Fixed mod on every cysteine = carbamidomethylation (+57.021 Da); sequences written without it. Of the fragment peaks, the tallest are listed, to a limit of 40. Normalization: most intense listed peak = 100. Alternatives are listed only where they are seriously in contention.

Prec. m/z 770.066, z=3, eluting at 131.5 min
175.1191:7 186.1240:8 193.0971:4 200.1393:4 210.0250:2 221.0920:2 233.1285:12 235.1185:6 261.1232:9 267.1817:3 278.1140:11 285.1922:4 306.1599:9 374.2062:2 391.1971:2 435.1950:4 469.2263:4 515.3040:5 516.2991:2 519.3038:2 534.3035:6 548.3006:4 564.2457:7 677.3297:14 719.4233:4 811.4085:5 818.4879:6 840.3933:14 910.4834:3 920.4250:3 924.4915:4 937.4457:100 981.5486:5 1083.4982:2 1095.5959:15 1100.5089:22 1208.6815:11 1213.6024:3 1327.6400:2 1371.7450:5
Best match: GKVPHSLVYNIYPYLEEMR - 0.99
Monoisotopic mass: 2307.1722 Da
Explained intensity: 88%
Bonds covered: 14 of 18
Species: Leishmania tarentolae
Precursor neutral mass: 2307.176 Da
Assigned peaks:
ion	m/z
y1	175.1191
y2	306.1599
y4	564.2457
y5	677.3297
y6	840.3933
y7	937.4457
y7^2+	469.2263
y8	1100.5089
y9	1213.6024
y10	1327.6400
b2	186.1240
b3	285.1922
b5	519.3038
b7	719.4233
b8	818.4879
b9	981.5486
b10	1095.5959
b10^2+	548.3006
b11	1208.6815
b12	1371.7450
y7-NH3	920.4250
b3-H2O	267.1817
int. YP-CO	233.1285
int. PH	235.1185
int. YP	261.1232
int. YN	278.1140
int. IYP	374.2062
int. YNI	391.1971
int. PHSLV	534.3035

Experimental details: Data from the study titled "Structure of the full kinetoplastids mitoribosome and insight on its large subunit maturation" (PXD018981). Species listed for the study: Leishmania tarentolae and Trypanosoma cruzi cruzi. Digestion: trypsin. Acquisition was done on Q Exactive.